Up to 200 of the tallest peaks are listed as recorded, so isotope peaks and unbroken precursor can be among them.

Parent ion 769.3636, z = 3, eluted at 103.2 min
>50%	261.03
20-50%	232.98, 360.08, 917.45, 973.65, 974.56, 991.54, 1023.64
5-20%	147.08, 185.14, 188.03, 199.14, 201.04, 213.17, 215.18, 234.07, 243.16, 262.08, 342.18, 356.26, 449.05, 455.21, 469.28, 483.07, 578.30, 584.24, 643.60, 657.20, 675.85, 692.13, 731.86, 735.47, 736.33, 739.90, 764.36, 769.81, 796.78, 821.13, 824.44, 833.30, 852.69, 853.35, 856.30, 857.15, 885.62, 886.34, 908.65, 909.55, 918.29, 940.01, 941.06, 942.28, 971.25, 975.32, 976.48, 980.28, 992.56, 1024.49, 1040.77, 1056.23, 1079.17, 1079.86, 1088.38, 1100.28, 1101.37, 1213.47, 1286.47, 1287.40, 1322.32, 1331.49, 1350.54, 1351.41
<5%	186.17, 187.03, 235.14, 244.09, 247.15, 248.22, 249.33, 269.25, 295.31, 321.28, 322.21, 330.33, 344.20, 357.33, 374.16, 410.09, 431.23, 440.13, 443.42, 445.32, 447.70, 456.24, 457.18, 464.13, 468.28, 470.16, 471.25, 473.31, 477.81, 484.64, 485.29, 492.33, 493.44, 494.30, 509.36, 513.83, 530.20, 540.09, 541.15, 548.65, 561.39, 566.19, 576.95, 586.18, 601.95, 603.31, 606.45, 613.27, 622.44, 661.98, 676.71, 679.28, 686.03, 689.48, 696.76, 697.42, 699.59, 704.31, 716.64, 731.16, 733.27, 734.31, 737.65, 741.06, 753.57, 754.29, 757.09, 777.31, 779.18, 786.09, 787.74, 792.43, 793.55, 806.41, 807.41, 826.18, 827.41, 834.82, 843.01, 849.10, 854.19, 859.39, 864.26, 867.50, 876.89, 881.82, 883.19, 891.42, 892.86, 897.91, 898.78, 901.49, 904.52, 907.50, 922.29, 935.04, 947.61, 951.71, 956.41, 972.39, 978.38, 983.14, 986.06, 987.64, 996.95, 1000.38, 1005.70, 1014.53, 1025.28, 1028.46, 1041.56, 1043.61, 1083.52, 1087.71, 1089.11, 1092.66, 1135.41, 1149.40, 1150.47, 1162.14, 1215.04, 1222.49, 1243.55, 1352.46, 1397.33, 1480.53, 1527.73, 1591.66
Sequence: MEVLEILQHLEDMM(ox)EQSSK - 0.55; or MEVLEILQHLEDM(ox)MEQSSK - 0.40
Localization is not certain.
Measured neutral mass: 2305.069 Da
Peak annotations, assuming the first:
261.03,b2
917.45,y15(2+)
1023.64,y17(2+)
232.98,a2
360.08,b3
1213.47,y10
796.78,y13(2+)
675.85,y11(2+)
1350.54,y11
1100.28,y9
1079.17,y18-H2O(2+)
1088.38,y18(2+)
852.69,y14(2+)
234.07,y2
971.25,y8
1101.37,y9 13C
1351.41,y11 13C
147.08,y1
856.30,y7
578.30,y5
956.41,b8
972.39,y8 13C
1591.66,y13

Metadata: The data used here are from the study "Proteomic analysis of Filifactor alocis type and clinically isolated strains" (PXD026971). The sample is from Filifactor alocis. Plate-grown cells (FAA, anaerobic, 3 days) suspended in PBS, digested with PreOmics iST kit; nano-LC C18 (EASY-Spray) 110 min gradient, Orbitrap Fusion DDA, HCD ion trap MS/MS; pooled reference sample for Progenesis label-free quantification. Sample conditions: material: cells; medium: fastidious anaerobe agar; time: 3 days; extract: tryptic digest (PreOmics iST). Protein cleavage by trypsin. How were the spectra acquired? On Orbitrap Fusion, using HCD. Fragment tolerance: 0.5 m/z.